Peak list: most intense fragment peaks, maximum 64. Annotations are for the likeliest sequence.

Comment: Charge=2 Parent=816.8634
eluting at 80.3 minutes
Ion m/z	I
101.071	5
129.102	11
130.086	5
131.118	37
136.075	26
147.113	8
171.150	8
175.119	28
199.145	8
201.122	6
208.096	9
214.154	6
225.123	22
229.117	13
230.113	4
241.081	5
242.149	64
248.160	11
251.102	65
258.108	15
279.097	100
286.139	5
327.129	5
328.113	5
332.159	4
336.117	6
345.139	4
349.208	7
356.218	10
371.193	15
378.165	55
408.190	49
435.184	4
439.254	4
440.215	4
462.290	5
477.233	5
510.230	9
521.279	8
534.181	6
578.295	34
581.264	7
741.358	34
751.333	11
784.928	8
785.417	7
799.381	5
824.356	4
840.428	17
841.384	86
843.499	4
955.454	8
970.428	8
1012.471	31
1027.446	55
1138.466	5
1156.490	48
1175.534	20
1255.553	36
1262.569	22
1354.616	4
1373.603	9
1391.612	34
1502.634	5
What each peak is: {"136.075": "immonium Y", "171.150": "int VV-CO", "175.119": "y1", "199.145": "int VV", "201.122": "int VE-CO", "229.117": "int VE", "251.102": "a2", "279.097": "b2", "286.139": "int VEG", "332.159": "int PYA", "336.117": "int GYD", "378.165": "b3", "477.233": "b4", "510.230": "y4", "581.264": "y5", "824.356": "y7-NH3", "841.384": "y7", "970.428": "y8", "1027.446": "y9", "1156.490": "y10", "1255.553": "y11", "1354.616": "y12"}
Top candidate: DYVVEGEPYAGYDR [high, 99%]
Modified residues: none; Formula: C73H101N17O26; Mass error: +1.2 ppm; Matched intensity: 50%; Protein: Glycosaminoglycan xylosylkinase (Fam20b, Q8VCS3); Organism: Mus musculus; Order not shown by the fragments: D1-Y2, P8-Y9, G11-D13
Probable second peptide in the scan: IQESYGDVYGIC(cam)TK (2+, m/z 816.88): y1 147.113, b2 242.149, y2 248.160, b3 371.193, y3 408.190, y5 578.295, y6 741.358, y7 840.428, y8 955.454, y9 1012.471, y10 1175.534, y11 1262.569, y12 1391.612

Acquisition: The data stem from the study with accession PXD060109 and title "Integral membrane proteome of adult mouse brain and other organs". Material from Mus musculus was analysed. Sample conditions: genotype: wild type; material: kidney; extract: integral membrane fraction (carbonate-extracted); time: adult. Digestion protease: trypsin.